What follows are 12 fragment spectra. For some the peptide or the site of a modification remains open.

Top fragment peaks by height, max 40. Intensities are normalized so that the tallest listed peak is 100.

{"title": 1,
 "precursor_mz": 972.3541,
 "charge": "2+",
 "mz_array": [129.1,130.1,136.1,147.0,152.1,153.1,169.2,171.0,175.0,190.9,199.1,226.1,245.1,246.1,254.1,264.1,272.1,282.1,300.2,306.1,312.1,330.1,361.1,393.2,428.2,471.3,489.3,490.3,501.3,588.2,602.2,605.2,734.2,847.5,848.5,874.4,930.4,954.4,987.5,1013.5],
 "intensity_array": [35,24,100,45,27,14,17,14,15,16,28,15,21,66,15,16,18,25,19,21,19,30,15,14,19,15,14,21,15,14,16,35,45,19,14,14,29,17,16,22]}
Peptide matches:
1. ESTES[+79.9663]SNTT[+79.9663]IEDEDVK (prob. 0.15)
2. ESTESS[+79.9663]NTT[+79.9663]IEDEDVK (prob. 0.15)
3. ESTES[+79.9663]S[+79.9663]NTTIEDEDVK (prob. 0.15)
4. ESTES[+79.9663]SNT[+79.9663]TIEDEDVK (prob. 0.10)
5. something unlisted (prob. 0.45)
Fragment ions under the best match: 147.0 y1; 246.1 y2; 361.1 y3; 490.3 y4; 605.2 y5; 734.2 y6; 129.1 y1-H2O; 588.2 y5-NH3; 930.4 y8-H3PO4; 199.1 b2-H2O; 300.2 b3-H2O

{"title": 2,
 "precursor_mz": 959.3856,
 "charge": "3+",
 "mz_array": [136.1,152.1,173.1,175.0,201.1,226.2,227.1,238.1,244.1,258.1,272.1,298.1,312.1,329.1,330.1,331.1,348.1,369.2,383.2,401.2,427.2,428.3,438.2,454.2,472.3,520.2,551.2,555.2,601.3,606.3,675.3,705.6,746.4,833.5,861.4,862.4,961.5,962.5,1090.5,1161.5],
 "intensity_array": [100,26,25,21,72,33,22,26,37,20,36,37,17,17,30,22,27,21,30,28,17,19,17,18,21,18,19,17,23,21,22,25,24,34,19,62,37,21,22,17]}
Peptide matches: unknown

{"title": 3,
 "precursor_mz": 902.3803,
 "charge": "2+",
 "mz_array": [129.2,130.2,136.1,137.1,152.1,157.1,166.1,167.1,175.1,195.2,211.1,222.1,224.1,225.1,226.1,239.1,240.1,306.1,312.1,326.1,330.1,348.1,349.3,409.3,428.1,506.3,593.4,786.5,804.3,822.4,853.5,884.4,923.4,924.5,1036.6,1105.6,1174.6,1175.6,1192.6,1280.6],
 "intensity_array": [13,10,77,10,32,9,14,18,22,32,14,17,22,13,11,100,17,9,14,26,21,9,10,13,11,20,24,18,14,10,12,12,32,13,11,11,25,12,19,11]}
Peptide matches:
1. THSTSSS[+79.9663]IGSGESPFSR (prob. 0.55)
2. THSTSS[+79.9663]SIGSGESPFSR (prob. 0.20)
3. THSTS[+79.9663]SSIGSGESPFSR (prob. 0.10)
4. THST[+79.9663]SSSIGSGESPFSR (prob. 0.05)
Protein: Protein NDRG3 (Ndrg3, Q9QYF9)
Organism: Mus musculus
Fragment ions under the best match: 175.1 y1; 409.3 y3; 506.3 y4; 593.4 y5; 923.4 y9; 1036.6 y10; 239.1 b2; 326.1 b3; 157.1 y1-H2O; 1105.6 y11-H3PO4; 1192.6 y12-H3PO4; 222.1 b2-NH3; 211.1 a2; 853.5 precursor-H3PO4²⁺; 924.5 y9 isotope

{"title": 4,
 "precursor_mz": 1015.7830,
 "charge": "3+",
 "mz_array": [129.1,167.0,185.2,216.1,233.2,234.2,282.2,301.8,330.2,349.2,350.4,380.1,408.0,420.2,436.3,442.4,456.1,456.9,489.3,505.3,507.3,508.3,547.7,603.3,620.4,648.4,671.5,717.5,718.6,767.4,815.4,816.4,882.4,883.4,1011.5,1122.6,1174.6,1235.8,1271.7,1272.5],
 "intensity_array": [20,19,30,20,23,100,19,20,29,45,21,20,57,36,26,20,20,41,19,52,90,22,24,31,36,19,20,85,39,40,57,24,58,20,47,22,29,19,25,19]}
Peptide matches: no peptide assigned

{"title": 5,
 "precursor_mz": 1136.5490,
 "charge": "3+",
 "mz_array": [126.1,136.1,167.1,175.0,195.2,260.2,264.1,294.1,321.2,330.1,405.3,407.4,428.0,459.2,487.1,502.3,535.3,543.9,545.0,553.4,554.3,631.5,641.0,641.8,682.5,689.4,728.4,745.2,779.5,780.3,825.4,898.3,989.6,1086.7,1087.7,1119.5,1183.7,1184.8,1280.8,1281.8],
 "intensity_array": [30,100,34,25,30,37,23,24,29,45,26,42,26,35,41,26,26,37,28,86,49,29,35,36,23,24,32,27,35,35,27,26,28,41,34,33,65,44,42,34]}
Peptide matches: unidentified

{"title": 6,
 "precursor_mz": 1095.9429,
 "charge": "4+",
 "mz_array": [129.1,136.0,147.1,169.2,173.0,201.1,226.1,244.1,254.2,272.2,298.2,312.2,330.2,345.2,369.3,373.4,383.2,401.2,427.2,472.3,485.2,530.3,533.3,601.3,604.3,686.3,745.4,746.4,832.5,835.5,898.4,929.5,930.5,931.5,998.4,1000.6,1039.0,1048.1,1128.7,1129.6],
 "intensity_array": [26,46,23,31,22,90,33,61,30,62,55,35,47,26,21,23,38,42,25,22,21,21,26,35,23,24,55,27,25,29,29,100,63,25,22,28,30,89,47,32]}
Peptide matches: none found

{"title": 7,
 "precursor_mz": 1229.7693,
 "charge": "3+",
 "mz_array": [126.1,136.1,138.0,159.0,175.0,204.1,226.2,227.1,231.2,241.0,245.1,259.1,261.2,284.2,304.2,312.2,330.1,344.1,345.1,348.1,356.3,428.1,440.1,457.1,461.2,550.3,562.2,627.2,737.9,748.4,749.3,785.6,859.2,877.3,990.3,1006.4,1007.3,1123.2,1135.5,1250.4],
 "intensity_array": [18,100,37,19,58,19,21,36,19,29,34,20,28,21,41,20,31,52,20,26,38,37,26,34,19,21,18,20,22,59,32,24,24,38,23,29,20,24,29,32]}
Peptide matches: no peptide assigned

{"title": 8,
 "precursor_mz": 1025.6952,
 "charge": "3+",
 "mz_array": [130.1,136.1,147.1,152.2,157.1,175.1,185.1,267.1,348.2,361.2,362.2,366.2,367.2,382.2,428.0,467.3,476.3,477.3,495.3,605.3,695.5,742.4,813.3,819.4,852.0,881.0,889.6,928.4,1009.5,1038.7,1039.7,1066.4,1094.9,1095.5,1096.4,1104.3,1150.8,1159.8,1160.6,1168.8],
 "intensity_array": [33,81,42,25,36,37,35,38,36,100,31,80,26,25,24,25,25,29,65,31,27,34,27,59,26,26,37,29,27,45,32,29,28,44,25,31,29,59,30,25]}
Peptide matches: no peptide assigned

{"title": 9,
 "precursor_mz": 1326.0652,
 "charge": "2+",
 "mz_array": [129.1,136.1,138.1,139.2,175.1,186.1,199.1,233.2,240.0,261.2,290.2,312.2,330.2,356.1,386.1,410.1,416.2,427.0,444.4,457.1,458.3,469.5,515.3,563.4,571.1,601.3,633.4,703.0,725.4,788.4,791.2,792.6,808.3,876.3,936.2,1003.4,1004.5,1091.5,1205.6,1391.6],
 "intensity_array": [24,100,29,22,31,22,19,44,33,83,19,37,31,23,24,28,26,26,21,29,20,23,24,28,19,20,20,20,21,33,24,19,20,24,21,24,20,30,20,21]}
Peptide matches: not identified

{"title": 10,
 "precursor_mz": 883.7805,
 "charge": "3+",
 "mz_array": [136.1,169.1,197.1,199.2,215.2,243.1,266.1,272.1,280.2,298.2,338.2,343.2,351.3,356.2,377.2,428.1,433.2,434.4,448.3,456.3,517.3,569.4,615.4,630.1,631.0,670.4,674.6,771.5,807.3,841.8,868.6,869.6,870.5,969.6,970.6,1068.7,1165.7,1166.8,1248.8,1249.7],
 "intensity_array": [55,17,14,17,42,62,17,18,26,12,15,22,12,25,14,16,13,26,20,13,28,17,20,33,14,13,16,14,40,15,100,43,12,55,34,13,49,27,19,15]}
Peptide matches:
1. ELILSSEPS[+79.9663]PAVT[+79.9663]PVTPTTLIAPR (prob. 0.60)
2. ELILS[+79.9663]SEPSPAVT[+79.9663]PVTPTTLIAPR (prob. 0.15)
3. ELILSS[+79.9663]EPSPAVT[+79.9663]PVTPTTLIAPR (prob. 0.15)
Protein: Sorting nexin-2 (Snx2, Q9CWK8)
Organism: Mus musculus
Fragment ions under the best match: 272.1 y2; 343.2 y3; 456.3 y4; 569.4 y5; 670.4 y6; 771.5 y7; 868.6 y8; 969.6 y9; 1068.7 y10; 1165.7 y11; 807.3 y15²⁺; 243.1 b2; 356.2 b3; 1248.8 y12-H3PO4; 674.6 y13-H3PO4²⁺; 338.2 b3-H2O; 215.2 a2; 615.4 a6; 970.6 y9 isotope; 1166.8 y11 isotope; 1249.7 y12-H3PO4 isotope

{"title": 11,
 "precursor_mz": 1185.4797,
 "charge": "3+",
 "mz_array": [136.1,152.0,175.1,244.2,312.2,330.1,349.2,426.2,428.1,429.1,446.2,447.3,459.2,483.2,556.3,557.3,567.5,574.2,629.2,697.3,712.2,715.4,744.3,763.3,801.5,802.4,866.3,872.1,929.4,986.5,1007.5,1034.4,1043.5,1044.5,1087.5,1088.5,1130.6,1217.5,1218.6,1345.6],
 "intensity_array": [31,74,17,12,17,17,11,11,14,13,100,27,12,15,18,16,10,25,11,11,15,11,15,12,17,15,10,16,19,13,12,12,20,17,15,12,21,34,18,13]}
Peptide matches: no confident match

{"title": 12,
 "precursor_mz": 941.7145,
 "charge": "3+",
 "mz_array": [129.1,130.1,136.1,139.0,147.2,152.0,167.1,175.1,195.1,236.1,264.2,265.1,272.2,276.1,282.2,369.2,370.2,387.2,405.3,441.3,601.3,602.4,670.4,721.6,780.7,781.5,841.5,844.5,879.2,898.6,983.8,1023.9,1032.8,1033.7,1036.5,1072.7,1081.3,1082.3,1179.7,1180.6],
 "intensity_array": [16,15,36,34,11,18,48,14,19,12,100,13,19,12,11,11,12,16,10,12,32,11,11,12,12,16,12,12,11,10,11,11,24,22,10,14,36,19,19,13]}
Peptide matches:
1. MAS[+79.9663]PPPSGPPSAAHT[+79.9663]PFHQS[+79.9663]PVEEK (prob. 0.45)
2. MAS[+79.9663]PPPSGPPS[+79.9663]AAHTPFHQS[+79.9663]PVEEK (prob. 0.30)
3. MAS[+79.9663]PPPS[+79.9663]GPPSAAHTPFHQS[+79.9663]PVEEK (prob. 0.20)
Protein: Microtubule-associated protein 1A (Map1a, Q9QYR6)
Organism: Mus musculus
Fragment ions under the best match: 147.2 y1; 276.1 y2; 139.0 y2²⁺; 405.3 y3; 601.3 y5; 370.2 b3; 129.1 y1-H2O; 387.2 y3-H2O; 670.4 y6-H3PO4; 272.2 b3-H3PO4; 369.2 b4-H3PO4; 175.1 a2; 602.4 y5 isotope

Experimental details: The sample comes from Mus musculus. Recorded on Orbitrap Fusion Lumos. MS2 resolution: low (0.5 m/z tolerance).